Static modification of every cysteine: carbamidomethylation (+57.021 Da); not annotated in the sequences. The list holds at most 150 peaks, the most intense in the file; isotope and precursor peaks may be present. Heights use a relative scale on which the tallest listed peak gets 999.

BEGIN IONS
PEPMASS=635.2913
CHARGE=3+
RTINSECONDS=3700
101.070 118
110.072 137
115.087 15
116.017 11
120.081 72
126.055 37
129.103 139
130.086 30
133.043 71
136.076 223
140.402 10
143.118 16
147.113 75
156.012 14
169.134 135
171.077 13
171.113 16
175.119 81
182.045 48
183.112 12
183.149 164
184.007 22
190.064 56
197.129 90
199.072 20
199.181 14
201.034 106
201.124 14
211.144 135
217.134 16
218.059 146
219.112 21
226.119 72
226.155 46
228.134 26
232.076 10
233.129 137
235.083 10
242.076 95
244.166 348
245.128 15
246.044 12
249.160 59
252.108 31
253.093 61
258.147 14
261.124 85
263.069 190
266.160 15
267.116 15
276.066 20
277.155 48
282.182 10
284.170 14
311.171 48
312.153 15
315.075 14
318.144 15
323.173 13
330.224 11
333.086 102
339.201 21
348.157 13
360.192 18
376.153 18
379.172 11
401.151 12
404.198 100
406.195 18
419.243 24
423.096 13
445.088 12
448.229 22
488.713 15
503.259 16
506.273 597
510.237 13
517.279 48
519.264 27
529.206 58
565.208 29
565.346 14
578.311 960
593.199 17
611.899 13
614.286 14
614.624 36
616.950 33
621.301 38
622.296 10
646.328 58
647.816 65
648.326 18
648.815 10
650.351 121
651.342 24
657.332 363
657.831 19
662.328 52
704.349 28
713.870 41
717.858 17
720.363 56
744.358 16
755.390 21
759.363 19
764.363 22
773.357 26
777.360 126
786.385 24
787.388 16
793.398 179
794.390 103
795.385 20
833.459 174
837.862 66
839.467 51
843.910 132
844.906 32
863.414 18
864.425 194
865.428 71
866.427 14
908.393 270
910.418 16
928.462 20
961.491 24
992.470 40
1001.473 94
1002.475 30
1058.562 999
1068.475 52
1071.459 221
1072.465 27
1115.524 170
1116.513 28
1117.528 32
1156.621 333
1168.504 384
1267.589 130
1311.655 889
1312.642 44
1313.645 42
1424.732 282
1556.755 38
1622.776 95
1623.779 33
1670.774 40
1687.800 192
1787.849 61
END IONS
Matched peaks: 147.113 y1+, 244.166 y2+, 404.198 y3+, 517.279 y4+, 646.328 y5+, 793.398 y6+, 864.425 y7+, 1001.473 y8+, 1115.524 y9+, 1311.655 y11+, 1424.732 y12+, 786.385 y13++, 843.910 y14++, 218.059 b2+, 333.086 b3+, 593.199 b5+, 129.103 y1-H2O+, 130.086 y1-NH3+, 226.155 y2-H2O+, 647.816 y11-NH3++, 704.349 y12-NH3++, 315.075 b3-H2O+, 529.206 b5-CH4SO+, 190.064 a2+, 565.208 a5+, 311.171 int. PVN, 348.157 int. AFE, 376.153 int. DM(ox)L, 448.229 int. PVNH, 519.264 int. PVNHA, 110.072 Imm-H, 120.081 Imm-F, 133.043 Imm-C(cam), 865.428 y7+ iso1, 866.427 y7+ iso2, 1002.475 y8+ iso1
Top hit: GCDM(ox)LPVNHAFELCPK
Conf.: highly likely, 90%
Mass error: +4.9 ppm
Share of listed intensity explained: 30%
Cleavages seen: 13 of 15
Neutral mass: 1902.852 Da
Likely also present: VPYMDQDLMR [z=2] - 175.119 y1+, 197.129 b2+, 360.192 b3+, 419.243 y3+, 662.328 y5+, 777.360 y6+, 908.393 y7+, 1071.459 y8+, 1168.504 y9+

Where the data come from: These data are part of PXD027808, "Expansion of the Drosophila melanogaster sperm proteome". The sample is from Drosophila melanogaster. The sample: strain: w1118; material: sperm from seminal vesicles; time: 7 days old; medium: cornmeal medium. Digestion: trypsin. Instrument | Q Exactive.